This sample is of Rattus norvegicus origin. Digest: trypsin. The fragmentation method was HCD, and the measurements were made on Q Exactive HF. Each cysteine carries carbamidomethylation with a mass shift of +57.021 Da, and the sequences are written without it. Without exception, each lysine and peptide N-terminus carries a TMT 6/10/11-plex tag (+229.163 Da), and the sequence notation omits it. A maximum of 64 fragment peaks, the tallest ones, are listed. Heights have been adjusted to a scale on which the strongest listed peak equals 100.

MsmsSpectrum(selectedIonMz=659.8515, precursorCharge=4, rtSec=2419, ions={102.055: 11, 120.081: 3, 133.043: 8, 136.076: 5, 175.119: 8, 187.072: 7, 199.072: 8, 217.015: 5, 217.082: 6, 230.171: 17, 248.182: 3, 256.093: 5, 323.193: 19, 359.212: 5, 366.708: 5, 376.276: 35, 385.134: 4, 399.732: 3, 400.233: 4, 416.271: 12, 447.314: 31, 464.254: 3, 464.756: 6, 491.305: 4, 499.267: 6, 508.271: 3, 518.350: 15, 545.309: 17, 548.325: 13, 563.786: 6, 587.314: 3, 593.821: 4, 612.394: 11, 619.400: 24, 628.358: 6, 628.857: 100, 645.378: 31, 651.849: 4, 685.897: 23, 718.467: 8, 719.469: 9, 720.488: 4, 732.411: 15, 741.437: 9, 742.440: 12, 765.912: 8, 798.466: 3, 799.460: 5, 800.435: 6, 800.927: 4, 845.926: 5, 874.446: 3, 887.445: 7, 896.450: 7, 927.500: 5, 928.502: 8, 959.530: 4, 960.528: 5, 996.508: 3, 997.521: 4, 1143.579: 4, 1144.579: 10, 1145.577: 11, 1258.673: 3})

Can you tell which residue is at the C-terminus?
Lysine, written K.

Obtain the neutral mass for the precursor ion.
The m/z less the proton mass (1.00728), all multiplied by 4, is 2635.377 Da.

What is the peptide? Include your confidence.
NSWKDPALCCTLSPGDK, confident, 99%

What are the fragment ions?
y1	376.276
y2	491.305
y3	548.325
y4	645.378
y4++	323.193
y5	732.411
y5++	366.708
b5++	545.309
b8++	685.897
b9++	765.912
b10++	845.926
b11++	896.450
b13++	996.508
b11-H2O++	887.445
Imm-C(cam)	133.043
tag ion	230.171

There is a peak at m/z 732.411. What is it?
That's y5 at m/z 732.411, in other words the last 5 residues (SPGDK), charge 1+.

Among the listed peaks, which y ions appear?
y1, y2, y3, y4 and y5.

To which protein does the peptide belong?
Extracellular matrix protein 1 (Ecm1, Q62894), residues 500 to 516.

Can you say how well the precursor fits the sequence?
A theoretical m/z of 659.8499 puts the error at +2.4 ppm.